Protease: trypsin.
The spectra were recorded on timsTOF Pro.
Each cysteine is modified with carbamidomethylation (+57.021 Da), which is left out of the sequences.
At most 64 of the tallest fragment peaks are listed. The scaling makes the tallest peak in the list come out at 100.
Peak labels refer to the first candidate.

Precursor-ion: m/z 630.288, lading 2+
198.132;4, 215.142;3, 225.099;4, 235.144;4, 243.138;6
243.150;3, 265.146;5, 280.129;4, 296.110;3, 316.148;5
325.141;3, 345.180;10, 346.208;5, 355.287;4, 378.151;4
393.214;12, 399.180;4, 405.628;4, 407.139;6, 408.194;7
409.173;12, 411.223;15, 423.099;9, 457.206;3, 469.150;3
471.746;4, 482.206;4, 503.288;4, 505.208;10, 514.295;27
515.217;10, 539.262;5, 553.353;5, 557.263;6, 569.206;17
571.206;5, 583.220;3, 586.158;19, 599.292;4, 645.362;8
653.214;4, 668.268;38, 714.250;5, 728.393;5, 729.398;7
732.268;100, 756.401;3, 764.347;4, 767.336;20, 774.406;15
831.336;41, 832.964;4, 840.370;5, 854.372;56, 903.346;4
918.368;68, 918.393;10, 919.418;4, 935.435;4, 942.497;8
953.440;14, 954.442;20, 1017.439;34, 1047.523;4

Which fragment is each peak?
mz,ion
215.142,a2
409.173,y3
411.223,b4-H2O
423.099,int(CM(+15.99)D)
505.208,y4-CH4SO
569.206,y4
586.158,int(YCM(+15.99)D)
668.268,y5-CH4SO
714.250,y5-H2O
732.268,y5
767.336,y6-CH4SO
831.336,y6
854.372,y7-CH4SO
918.368,y7
953.440,y8-CH4SO
1017.439,y8

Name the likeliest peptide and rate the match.
EIVSVYCM(+15.99)DK [confident]

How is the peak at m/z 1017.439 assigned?
Ion y8 is the peak at m/z 1017.439: the last 8 residues (VSVYCMDK), charge 1+.

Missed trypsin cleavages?
Count: 0.

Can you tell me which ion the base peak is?
m/z: 732.268 | Ion: y5 | Description: the last 5 residues (YCMDK), charge 1+